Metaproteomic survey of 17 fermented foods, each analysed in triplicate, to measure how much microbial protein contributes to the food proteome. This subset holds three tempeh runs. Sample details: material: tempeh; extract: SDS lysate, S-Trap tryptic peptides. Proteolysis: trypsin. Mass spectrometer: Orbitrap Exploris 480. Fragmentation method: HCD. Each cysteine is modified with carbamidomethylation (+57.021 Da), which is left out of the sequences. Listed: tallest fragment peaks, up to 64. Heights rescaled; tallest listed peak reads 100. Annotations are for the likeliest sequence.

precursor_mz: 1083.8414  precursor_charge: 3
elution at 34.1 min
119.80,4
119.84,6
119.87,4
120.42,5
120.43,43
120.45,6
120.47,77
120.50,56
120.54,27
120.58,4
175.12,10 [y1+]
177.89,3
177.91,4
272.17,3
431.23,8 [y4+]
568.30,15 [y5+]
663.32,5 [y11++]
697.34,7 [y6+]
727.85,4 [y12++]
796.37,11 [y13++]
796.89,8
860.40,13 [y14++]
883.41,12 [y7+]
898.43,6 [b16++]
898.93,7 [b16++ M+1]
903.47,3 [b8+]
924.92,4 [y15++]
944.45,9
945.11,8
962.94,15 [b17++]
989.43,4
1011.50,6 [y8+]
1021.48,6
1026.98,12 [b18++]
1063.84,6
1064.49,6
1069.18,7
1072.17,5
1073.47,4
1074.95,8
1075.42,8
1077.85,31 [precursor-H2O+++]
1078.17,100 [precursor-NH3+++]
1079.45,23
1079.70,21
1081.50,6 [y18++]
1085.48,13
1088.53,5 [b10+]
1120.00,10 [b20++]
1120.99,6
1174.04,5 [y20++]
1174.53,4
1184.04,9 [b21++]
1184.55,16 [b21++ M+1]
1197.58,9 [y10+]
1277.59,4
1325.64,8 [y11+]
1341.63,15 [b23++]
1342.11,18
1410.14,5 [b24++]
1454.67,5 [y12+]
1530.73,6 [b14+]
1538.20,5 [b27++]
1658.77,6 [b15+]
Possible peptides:
1) STTESIQRGQGQQEQHEQGEKWEHGAQR, 99%
Modified residues: none; Matched intensity: 48%; Backbone bonds with an ion: 14 of 27; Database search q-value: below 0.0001; Neutral mass: 3248.502 Da; Residues the ladder does not order: S1-R8, G9-Q10, G11-Q13, G19-E20, G25-Q27